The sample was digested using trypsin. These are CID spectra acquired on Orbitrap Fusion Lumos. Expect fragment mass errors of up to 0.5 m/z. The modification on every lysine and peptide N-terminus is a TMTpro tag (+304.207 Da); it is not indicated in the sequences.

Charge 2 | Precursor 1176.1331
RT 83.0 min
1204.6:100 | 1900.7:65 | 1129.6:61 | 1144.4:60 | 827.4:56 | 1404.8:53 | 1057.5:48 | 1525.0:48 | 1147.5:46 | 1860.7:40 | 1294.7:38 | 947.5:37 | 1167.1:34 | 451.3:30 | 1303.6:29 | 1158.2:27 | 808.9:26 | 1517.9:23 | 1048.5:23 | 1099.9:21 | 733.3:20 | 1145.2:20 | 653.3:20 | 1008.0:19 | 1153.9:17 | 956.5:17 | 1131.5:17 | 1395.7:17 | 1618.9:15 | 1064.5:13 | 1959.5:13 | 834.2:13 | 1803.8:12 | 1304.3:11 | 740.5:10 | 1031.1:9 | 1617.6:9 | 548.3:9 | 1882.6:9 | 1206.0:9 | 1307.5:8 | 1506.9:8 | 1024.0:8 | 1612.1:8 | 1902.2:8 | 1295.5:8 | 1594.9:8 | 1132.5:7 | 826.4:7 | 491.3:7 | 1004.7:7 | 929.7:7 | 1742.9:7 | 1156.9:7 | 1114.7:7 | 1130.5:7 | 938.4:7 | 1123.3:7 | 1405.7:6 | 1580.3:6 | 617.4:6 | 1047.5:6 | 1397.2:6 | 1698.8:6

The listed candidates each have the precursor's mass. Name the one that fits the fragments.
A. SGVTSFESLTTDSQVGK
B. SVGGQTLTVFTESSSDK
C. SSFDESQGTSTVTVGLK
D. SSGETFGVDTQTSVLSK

B
Compare the matched b and y ions: 6 for A, 26 for B, 2 for C and 3 for D.

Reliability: very high
Interpreted peaks: 451.3 y1 | 491.3 b2 | 548.3 b3 | 653.3 y3 | 733.3 b5 | 740.5 y4 | 827.4 y5 | 834.2 b6 | 929.7 b7-H2O | 938.4 y6-H2O | 947.5 b7 | 956.5 y6 | 1048.5 b8 | 1057.5 y7 | 1129.6 b9-H2O | 1147.5 b9 | 1167.1 precursor-H2O^2 | 1204.6 y8 | 1294.7 b10 | 1295.5 b10 13C | 1303.6 y9 | 1395.7 b11 | 1404.8 y10 | 1405.7 y10 13C | 1506.9 b12-H2O | 1517.9 y11 | 1525.0 b12 | 1594.9 b13-NH3 | 1618.9 y12 | 1698.8 b14 | 1803.8 y14 | 1860.7 y15 | 1900.7 b16